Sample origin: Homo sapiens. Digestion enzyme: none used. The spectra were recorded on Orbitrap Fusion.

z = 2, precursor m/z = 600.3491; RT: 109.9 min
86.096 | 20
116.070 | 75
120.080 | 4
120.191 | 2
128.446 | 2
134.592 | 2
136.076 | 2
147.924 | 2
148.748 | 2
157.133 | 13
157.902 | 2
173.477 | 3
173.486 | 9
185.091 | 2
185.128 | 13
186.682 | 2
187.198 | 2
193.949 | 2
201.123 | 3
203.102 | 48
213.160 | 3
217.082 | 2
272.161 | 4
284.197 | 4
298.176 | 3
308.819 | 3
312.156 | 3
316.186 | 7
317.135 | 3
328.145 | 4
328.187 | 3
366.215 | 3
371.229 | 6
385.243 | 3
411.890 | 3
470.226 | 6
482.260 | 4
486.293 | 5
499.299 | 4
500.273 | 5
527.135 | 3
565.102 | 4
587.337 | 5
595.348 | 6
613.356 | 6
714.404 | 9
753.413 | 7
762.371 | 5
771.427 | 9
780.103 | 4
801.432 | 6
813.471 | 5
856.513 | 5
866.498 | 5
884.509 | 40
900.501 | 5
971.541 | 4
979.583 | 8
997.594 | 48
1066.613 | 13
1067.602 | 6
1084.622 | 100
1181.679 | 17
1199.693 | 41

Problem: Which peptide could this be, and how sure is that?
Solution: ALVDTLTGILSP [0.99]

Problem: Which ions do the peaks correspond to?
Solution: {"86.096": "Imm-L/I", "116.070": "y1", "157.133": "a2", "185.091": "y2-18", "185.128": "b2", "201.123": "internal LS", "203.102": "y2", "213.160": "internal LV", "217.082": "internal DT", "272.161": "internal LTG", "284.197": "b3", "298.176": "y3-18", "316.186": "y3", "328.187": "internal LVD", "371.229": "internal GILS", "385.243": "internal LTGI", "482.260": "b5-18", "486.293": "y5", "500.273": "b5", "587.337": "y6", "595.348": "b6-18", "613.356": "b6", "714.404": "b7", "753.413": "b8-18", "771.427": "b8", "856.513": "a9", "866.498": "b9-18", "884.509": "b9", "979.583": "b10-18", "997.594": "b10", "1066.613": "b11-18", "1084.622": "b11", "1199.693": "precursor"}

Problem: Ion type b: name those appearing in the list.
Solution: b2, b3, b5, b6, b7, b8, b9, b10 and b11.

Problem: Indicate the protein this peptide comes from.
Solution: Importin-9 (IPO9, Q96P70), residues 24 to 35.

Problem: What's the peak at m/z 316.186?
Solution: The annotation at m/z 316.186 is y3, which stands for the last 3 residues (LSP), charge 1+.

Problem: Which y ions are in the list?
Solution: y1, y2, y3, y5 and y6.